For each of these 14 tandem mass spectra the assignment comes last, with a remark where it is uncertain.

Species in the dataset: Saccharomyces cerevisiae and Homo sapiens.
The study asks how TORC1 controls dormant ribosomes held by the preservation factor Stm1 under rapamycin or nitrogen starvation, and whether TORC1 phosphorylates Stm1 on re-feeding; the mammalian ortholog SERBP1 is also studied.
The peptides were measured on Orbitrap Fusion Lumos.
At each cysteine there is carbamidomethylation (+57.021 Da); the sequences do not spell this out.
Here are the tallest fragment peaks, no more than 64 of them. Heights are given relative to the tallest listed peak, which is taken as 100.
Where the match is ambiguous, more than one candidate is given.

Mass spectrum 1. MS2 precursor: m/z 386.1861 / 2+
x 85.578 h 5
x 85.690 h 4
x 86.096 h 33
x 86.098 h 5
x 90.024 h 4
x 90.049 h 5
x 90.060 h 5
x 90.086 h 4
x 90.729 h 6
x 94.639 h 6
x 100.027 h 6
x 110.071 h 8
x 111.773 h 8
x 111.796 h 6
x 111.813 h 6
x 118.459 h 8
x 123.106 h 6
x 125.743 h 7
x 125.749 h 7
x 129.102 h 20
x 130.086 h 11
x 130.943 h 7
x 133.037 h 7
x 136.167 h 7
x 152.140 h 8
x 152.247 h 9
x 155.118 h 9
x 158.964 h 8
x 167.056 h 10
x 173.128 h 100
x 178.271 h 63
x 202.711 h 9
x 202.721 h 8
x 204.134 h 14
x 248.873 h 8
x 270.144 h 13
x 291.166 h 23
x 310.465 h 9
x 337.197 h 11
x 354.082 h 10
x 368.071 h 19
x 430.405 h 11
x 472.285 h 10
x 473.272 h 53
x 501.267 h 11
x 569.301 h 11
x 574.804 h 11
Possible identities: {"SLS[+79.9663]ISGK": 0.90, "S[+79.9663]LSISGK": 0.05}
The fragments leave the site open.
Ions assigned (best match):
- 86.096: Imm-L/I
- 129.102: y(1)-18
- 130.086: y(1)-17
- 173.128: a(2)
- 204.134: y(2)
- 270.144: b(3)-98
- 291.166: y(3)
- 337.197: prec-98^2
- 473.272: y(5)-98

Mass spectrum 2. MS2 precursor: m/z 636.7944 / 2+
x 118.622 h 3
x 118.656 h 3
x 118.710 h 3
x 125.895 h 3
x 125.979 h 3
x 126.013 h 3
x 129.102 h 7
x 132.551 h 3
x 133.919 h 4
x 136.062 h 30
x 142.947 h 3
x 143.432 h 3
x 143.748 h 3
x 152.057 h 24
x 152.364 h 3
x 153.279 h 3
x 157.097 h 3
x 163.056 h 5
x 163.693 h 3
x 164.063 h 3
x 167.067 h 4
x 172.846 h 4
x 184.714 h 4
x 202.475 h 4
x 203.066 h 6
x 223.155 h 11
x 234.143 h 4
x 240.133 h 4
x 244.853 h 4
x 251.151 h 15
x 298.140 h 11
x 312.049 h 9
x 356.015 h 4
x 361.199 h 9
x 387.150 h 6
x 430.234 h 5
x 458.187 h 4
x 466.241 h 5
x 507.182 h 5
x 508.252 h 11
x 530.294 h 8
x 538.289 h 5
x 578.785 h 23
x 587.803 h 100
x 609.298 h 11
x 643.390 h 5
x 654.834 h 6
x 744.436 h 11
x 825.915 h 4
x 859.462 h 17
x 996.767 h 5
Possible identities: {"DSLDTTGRLS[+79.9663]K": 0.50, "DSLDTT[+79.9663]GRLSK": 0.25, "DSLDT[+79.9663]TGRLSK": 0.20}
The fragments leave the site open.
Ions assigned (best match):
- 129.102: y(1)-18
- 203.066: b(2)
- 298.140: b(3)-18
- 430.234: y(8)-98^2
- 530.294: y(10)-98^2
- 587.803: prec-98^2
- 643.390: y(6)-98
- 744.436: y(7)-98
- 859.462: y(8)-98

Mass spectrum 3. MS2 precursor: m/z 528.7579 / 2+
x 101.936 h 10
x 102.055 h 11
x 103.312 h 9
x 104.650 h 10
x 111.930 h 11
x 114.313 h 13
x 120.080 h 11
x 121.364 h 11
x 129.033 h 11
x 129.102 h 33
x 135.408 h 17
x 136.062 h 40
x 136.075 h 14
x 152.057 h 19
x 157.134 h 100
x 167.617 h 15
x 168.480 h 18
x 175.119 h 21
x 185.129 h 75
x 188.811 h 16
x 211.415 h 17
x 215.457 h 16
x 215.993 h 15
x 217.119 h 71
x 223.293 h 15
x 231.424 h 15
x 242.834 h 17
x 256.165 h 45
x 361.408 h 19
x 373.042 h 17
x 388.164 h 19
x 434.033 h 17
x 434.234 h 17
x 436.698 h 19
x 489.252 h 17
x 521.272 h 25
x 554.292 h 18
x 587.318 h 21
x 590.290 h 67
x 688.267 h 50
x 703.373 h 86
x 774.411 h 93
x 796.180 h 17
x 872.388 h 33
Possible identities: {"ALALS[+79.9663]SASTR": 0.90, "ALALSS[+79.9663]ASTR": 0.10}
The fragments leave the site open.
Ions assigned (best match):
- 157.134: a(2)
- 175.119: y(1)
- 185.129: b(2)
- 256.165: b(3)
- 434.234: y(4)
- 436.698: y(8)^2
- 521.272: y(5)
- 590.290: y(6)-98
- 688.267: y(6)
- 703.373: y(7)-98
- 774.411: y(8)-98
- 872.388: y(8)

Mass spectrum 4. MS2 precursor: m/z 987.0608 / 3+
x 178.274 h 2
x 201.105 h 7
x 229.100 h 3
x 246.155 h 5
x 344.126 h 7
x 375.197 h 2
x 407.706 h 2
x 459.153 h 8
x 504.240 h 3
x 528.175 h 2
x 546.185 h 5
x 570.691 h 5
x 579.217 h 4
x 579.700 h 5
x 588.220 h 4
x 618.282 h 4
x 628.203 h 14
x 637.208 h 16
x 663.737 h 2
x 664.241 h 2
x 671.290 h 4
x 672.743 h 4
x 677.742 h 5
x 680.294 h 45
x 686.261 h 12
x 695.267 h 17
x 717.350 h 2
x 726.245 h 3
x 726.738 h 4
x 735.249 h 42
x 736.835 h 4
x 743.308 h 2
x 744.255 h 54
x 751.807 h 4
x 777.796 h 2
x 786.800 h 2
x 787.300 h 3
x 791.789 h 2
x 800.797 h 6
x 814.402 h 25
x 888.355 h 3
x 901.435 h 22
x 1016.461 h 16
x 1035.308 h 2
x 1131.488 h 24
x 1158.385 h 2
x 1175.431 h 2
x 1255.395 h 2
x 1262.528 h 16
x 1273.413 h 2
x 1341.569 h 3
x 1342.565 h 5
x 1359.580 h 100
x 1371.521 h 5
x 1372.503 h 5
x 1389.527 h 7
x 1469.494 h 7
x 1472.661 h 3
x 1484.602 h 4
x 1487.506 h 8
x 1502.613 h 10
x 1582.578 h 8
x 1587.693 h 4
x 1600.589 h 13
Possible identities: {"ES[+79.9663]VHNHSDGDDVDIPMDDSPVNEEAR": 0.60, "ESVHNHS[+79.9663]DGDDVDIPMDDSPVNEEAR": 0.35}
The fragments leave the site open.
Ions assigned (best match):
- 201.105: internal PM-28
- 229.100: internal PM
- 246.155: y(2)
- 344.126: internal PMD
- 375.197: y(3)
- 407.706: y(7)^2
- 459.153: internal PMDD
- 504.240: y(4)
- 546.185: internal PMDDS
- 570.691: b(10)-18^2
- 579.700: b(10)^2
- 588.220: b(11)-98^2
- 618.282: y(5)
- 628.203: b(11)-18^2
- 637.208: b(11)^2
- 671.290: y(12)-18^2
- 677.742: b(12)-18^2
- 680.294: y(12)^2
- 695.267: b(13)-98^2
- 717.350: y(6)
- 735.249: b(13)-18^2
- 736.835: y(13)^2
- 744.255: b(13)^2
- 751.807: b(14)-98^2
- 791.789: b(14)-18^2
- 800.797: b(14)^2
- 814.402: y(7)
- 888.355: b(8)-98
- 901.435: y(8)
- 1016.461: y(9)
- 1131.488: y(10)
- 1158.385: b(10)
- 1175.431: b(11)-98
- 1255.395: b(11)-18
- 1262.528: y(11)
- 1273.413: b(11)
- 1341.569: y(12)-18
- 1342.565: y(12)-17
- 1359.580: y(12)
- 1389.527: b(13)-98
- 1469.494: b(13)-18
- 1472.661: y(13)
- 1487.506: b(13)
- 1502.613: b(14)-98
- 1582.578: b(14)-18
- 1587.693: y(14)
- 1600.589: b(14)

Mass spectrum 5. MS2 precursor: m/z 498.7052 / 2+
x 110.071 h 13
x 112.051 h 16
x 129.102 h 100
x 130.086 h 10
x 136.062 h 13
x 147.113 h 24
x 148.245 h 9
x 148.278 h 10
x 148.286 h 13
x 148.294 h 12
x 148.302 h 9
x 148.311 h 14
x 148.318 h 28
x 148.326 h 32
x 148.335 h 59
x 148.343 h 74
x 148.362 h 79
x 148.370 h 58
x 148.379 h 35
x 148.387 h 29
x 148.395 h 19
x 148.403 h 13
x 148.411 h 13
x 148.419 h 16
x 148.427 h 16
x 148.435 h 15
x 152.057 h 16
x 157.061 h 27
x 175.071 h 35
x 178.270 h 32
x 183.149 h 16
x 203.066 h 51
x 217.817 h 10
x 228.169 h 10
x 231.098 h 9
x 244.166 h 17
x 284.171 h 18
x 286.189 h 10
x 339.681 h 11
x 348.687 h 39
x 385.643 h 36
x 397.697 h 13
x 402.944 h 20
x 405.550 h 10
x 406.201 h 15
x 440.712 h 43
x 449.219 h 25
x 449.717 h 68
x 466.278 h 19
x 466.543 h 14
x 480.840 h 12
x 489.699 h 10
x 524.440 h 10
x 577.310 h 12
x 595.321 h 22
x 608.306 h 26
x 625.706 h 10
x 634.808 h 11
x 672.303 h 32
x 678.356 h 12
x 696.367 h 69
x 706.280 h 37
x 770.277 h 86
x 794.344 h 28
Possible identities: {"SDTES[+79.9663]LHK": 0.95}
Ions assigned:
- 110.071: Imm-H
- 129.102: y(1)-18
- 130.086: y(1)-17
- 147.113: y(1)
- 175.071: a(2)
- 203.066: b(2)
- 284.171: y(2)
- 348.687: y(6)-98^2
- 406.201: y(7)-98^2
- 449.717: prec-98^2
- 466.278: y(4)-98
- 489.699: prec-18^2
- 595.321: y(5)-98
- 696.367: y(6)-98
- 794.344: y(6)

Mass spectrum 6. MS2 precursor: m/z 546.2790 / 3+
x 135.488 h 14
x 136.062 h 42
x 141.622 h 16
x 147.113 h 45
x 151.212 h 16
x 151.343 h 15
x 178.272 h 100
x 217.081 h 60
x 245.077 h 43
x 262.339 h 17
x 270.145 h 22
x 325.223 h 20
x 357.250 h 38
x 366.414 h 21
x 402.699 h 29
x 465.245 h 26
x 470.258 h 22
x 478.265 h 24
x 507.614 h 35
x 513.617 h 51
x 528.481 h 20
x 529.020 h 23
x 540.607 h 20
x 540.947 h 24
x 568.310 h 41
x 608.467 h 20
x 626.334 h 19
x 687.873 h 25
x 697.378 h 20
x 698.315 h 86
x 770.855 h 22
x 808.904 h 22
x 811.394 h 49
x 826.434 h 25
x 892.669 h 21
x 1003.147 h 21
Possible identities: {"DEEKPVKLSSS[+79.9663]PLK": 0.75, "DEEKPVKLSS[+79.9663]SPLK": 0.15, "DEEKPVKLS[+79.9663]SSPLK": 0.05}
The fragments leave the site open.
Ions assigned (best match):
- 147.113: y(1)
- 217.081: a(2)
- 245.077: b(2)
- 325.223: internal KPV
- 357.250: y(3)
- 470.258: b(8)^2
- 513.617: prec-98^3
- 540.607: prec-17^3
- 540.947: prec-17^3 isotope
- 568.310: y(10)^2
- 687.873: y(12)-18^2
- 811.394: y(7)
- 826.434: b(7)

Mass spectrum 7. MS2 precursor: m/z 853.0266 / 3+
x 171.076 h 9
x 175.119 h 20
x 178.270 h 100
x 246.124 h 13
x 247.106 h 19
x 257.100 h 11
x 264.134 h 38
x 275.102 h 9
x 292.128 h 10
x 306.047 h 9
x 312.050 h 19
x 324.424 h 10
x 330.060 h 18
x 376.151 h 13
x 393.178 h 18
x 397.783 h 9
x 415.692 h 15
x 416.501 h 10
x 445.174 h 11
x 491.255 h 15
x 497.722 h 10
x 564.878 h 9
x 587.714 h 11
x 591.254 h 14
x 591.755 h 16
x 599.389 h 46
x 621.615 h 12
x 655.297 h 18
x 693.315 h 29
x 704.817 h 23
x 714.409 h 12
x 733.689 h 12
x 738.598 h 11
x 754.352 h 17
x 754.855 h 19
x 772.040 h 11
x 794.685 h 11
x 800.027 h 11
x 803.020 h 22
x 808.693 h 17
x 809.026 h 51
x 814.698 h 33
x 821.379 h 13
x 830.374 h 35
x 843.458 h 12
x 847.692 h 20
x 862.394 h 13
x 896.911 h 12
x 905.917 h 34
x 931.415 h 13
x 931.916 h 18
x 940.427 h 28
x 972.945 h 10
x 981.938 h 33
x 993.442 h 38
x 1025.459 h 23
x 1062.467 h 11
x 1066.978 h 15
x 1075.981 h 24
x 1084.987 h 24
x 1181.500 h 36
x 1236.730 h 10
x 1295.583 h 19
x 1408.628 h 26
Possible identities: no reliable match

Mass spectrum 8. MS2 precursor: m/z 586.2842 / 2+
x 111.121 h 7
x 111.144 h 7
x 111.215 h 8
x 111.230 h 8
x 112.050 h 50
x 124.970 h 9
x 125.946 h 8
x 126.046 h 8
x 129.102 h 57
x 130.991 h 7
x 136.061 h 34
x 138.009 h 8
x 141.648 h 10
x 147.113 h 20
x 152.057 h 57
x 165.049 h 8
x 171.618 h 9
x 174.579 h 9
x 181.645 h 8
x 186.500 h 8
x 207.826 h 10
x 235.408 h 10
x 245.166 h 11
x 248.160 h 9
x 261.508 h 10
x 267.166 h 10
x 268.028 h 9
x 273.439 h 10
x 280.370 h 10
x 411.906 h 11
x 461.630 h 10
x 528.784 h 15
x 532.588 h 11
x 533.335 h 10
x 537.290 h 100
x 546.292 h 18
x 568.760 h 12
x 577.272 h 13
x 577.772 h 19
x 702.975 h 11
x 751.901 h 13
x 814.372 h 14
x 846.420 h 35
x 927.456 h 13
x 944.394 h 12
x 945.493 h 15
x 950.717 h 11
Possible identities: not identified

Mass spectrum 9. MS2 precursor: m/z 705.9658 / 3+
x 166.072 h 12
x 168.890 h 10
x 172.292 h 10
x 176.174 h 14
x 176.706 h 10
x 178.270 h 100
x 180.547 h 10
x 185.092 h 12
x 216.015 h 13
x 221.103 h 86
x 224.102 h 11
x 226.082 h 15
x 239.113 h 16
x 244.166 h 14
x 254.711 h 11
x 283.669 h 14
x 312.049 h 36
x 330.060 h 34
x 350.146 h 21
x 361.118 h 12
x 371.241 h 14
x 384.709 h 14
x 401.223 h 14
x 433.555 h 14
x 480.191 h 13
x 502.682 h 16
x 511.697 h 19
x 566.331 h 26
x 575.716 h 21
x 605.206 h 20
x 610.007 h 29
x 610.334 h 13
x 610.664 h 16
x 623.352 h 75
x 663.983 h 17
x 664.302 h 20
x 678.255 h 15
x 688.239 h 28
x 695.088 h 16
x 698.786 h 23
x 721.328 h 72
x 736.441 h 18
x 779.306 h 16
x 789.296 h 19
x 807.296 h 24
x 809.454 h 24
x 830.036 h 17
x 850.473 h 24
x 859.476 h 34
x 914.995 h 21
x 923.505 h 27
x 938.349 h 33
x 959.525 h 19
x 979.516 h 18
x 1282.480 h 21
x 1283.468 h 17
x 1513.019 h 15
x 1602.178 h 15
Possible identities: {"HTSIS[+79.9663]SNMTENIGPGS[+79.9663]VPK": 0.40, "HTS[+79.9663]ISSNMTENIGPGS[+79.9663]VPK": 0.35, "HTSISS[+79.9663]NMTENIGPGS[+79.9663]VPK": 0.15}
The fragments leave the site open.
Ions assigned (best match):
- 221.103: b(2)-18
- 239.113: b(2)
- 244.166: y(2)
- 283.669: y(6)-98^2
- 511.697: b(9)-17^2
- 566.331: y(6)-98
- 575.716: b(10)-18^2
- 623.352: y(7)-98
- 664.302: y(6)
- 721.328: y(7)
- 736.441: y(8)-98
- 779.306: a(7)
- 789.296: b(7)-18
- 807.296: b(7)
- 850.473: y(9)-98
- 938.349: b(8)
- 979.516: y(10)-98
- 1282.480: b(11)
- 1283.468: b(11) isotope

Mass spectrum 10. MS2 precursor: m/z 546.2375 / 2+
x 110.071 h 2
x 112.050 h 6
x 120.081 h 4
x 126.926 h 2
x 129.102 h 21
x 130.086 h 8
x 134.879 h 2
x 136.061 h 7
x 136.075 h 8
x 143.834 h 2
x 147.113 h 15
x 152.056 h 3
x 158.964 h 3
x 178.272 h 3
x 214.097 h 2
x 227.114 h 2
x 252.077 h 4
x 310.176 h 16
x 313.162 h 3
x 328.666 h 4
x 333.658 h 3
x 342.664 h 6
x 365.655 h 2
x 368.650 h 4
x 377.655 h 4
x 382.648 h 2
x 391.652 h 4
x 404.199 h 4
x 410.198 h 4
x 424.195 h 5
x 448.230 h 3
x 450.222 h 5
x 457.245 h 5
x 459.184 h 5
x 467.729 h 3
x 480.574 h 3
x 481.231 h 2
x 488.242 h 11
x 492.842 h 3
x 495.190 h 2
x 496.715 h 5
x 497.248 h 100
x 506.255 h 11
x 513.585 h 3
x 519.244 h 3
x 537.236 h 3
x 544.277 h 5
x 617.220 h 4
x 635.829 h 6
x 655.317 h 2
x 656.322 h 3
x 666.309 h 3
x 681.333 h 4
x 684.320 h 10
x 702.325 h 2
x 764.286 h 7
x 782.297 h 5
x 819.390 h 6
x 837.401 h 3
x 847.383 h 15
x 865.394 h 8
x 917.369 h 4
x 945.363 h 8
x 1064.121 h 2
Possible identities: {"SRS[+79.9663]HSFYK": 0.85, "S[+79.9663]RSHSFYK": 0.10}
The fragments leave the site open.
Ions assigned (best match):
- 110.071: Imm-H
- 120.081: Imm-F
- 129.102: y(1)-18
- 130.086: y(1)-17
- 136.075: Imm-Y
- 147.113: y(1)
- 227.114: b(2)-17
- 310.176: y(2)
- 313.162: b(3)-98
- 342.664: b(6)-98^2
- 382.648: b(6)-18^2
- 391.652: b(6)^2
- 424.195: b(7)-98^2
- 450.222: b(4)-98
- 457.245: y(3)
- 497.248: prec-98^2
- 537.236: prec-18^2
- 544.277: y(4)
- 617.220: b(5)-18
- 681.333: y(5)
- 684.320: b(6)-98
- 764.286: b(6)-18
- 782.297: b(6)
- 847.383: b(7)-98
- 917.369: a(7)
- 945.363: b(7)

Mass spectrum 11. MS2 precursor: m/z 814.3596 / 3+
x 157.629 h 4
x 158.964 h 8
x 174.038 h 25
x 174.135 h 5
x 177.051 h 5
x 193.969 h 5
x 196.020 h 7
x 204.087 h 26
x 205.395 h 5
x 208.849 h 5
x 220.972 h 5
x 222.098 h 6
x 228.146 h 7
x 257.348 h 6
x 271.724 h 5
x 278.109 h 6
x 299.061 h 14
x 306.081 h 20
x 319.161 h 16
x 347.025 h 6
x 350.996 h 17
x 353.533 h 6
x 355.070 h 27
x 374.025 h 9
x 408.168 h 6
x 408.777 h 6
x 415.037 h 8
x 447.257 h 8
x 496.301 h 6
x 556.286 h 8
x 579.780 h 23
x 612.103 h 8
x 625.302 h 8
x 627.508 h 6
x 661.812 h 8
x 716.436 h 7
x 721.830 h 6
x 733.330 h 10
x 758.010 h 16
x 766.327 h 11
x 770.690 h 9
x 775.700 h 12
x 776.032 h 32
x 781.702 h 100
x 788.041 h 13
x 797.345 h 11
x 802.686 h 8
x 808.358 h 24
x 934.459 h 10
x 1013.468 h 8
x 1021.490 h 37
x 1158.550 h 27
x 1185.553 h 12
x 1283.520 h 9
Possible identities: no confident match

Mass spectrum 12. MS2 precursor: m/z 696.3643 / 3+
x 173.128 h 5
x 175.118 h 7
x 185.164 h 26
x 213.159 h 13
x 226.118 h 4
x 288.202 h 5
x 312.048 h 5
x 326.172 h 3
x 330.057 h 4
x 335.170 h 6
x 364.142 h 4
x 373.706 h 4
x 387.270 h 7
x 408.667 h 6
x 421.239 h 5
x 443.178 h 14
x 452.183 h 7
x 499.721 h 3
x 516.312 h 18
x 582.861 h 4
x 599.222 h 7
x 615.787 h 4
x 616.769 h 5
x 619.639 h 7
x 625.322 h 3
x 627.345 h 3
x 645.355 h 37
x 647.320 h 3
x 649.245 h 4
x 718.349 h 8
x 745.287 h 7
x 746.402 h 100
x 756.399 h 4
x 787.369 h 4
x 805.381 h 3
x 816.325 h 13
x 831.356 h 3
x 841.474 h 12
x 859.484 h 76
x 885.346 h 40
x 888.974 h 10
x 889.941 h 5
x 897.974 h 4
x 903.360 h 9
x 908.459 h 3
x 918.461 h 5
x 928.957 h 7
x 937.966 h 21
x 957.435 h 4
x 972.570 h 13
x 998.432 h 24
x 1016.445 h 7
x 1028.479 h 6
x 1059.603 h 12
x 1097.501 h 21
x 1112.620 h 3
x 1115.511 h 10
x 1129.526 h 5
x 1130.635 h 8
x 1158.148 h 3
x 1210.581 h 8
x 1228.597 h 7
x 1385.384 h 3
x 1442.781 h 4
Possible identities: {"VIPPAS[+79.9663]PSQASILTEEVIR": 0.95, "VIPPASPS[+79.9663]QASILTEEVIR": 0.05}
The fragments leave the site open.
Ions assigned (best match):
- 175.118: y(1)
- 185.164: a(2)
- 213.159: b(2)
- 288.202: y(2)
- 373.706: y(6)^2
- 387.270: y(3)
- 421.239: y(7)-18^2
- 516.312: y(4)
- 627.345: y(5)-18
- 645.355: y(5)
- 746.402: y(6)
- 756.399: y(14)-98^2
- 841.474: y(7)-18
- 859.484: y(7)
- 888.974: y(17)-98^2
- 928.957: y(17)-18^2
- 937.966: y(17)^2
- 957.435: b(9)
- 972.570: y(8)
- 1028.479: b(10)
- 1059.603: y(9)
- 1097.501: b(11)-18
- 1112.620: y(10)-18
- 1115.511: b(11)
- 1130.635: y(10)
- 1210.581: b(12)-18
- 1228.597: b(12)

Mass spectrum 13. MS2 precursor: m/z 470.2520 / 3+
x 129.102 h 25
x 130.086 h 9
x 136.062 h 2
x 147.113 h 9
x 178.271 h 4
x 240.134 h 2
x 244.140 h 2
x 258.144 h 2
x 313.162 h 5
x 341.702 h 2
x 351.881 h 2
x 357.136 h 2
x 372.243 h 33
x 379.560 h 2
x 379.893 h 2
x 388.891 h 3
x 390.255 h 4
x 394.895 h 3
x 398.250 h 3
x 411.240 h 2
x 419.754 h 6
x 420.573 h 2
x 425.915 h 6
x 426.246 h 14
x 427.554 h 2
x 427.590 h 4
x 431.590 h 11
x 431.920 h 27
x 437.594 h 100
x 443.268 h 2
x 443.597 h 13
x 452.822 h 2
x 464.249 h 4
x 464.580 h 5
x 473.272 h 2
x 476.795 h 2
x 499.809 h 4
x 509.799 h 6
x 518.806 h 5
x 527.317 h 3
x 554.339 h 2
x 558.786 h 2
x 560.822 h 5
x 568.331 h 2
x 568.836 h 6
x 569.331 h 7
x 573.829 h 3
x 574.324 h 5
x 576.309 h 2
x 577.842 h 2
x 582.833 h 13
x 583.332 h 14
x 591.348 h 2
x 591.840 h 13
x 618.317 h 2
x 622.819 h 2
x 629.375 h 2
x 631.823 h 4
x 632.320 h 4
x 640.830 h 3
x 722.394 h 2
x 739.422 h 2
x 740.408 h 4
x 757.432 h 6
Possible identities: {"RSS[+79.9663]LKQRPTQK": 0.90, "RS[+79.9663]SLKQRPTQK": 0.10}
The fragments leave the site open.
Ions assigned (best match):
- 129.102: y(1)-18
- 130.086: y(1)-17
- 147.113: y(1)
- 244.140: b(2)
- 258.144: y(2)-17
- 313.162: b(3)-98
- 341.702: b(6)-98^2
- 419.754: b(7)-98^2
- 426.246: b(4)-98
- 437.594: prec-98^3
- 443.268: y(7)^2
- 464.249: prec-18^3
- 464.580: prec-17^3
- 473.272: y(4)
- 499.809: y(8)^2
- 518.806: b(9)-98^2
- 554.339: b(5)-98
- 558.786: b(9)-18^2
- 582.833: b(10)-98^2
- 583.332: b(10)-98^2 isotope
- 618.317: y(10)-17^2
- 622.819: b(10)-18^2
- 629.375: y(5)
- 631.823: b(10)^2
- 632.320: b(10)^2 isotope
- 739.422: y(6)-18
- 740.408: y(6)-17
- 757.432: y(6)

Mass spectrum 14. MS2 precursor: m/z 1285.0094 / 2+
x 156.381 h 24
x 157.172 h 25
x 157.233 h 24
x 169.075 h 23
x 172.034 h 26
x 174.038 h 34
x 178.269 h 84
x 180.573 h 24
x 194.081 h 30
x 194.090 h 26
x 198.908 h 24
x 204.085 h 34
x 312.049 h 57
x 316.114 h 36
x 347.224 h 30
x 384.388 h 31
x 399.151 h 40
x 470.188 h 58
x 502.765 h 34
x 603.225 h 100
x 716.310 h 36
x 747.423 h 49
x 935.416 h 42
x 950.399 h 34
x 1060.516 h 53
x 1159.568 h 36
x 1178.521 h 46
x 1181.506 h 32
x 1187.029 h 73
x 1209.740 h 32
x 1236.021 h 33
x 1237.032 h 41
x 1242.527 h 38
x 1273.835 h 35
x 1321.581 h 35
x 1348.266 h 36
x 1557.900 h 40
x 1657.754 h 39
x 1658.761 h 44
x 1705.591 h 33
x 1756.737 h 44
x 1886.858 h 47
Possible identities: unknown